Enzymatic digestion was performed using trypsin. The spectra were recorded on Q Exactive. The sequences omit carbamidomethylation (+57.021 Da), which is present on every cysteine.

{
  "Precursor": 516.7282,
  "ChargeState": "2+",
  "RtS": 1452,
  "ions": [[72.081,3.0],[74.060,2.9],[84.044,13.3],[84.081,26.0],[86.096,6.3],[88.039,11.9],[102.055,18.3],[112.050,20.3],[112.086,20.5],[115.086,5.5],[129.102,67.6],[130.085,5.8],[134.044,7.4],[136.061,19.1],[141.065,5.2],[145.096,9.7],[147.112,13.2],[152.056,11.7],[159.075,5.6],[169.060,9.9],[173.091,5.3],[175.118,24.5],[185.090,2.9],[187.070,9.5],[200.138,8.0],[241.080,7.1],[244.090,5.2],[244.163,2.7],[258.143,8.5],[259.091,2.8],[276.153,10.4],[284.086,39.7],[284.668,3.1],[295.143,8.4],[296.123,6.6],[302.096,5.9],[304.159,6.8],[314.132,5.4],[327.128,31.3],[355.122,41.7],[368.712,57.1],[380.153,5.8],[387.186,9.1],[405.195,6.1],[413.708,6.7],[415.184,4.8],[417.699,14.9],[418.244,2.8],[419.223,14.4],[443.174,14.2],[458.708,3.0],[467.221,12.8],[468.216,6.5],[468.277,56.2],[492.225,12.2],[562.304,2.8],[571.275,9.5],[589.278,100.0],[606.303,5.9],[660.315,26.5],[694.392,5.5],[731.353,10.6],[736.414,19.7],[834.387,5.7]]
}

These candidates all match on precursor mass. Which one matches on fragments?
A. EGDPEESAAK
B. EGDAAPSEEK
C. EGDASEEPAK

Option B, EGDAAPSEEK.

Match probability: 0.99
Fragment ions:
84.044  imm. E-H2O
84.081  imm. K-NH3
88.039  imm. D
102.055  a1
129.102  y1-H2O
130.085  y1-NH3
147.112  y1
159.075  a2
169.060  b2-H2O
187.070  b2
244.090  int GDA
258.143  y2-H2O
276.153  y2
284.086  b3-H2O
295.143  y5^2
296.123  int PSE-H2O
302.096  b3
314.132  int PSE
355.122  b4-H2O
387.186  y3-H2O
405.195  y3
415.184  y8-NH3^2
443.174  int PSEE
492.225  y4
589.278  y5
660.315  y6
731.353  y7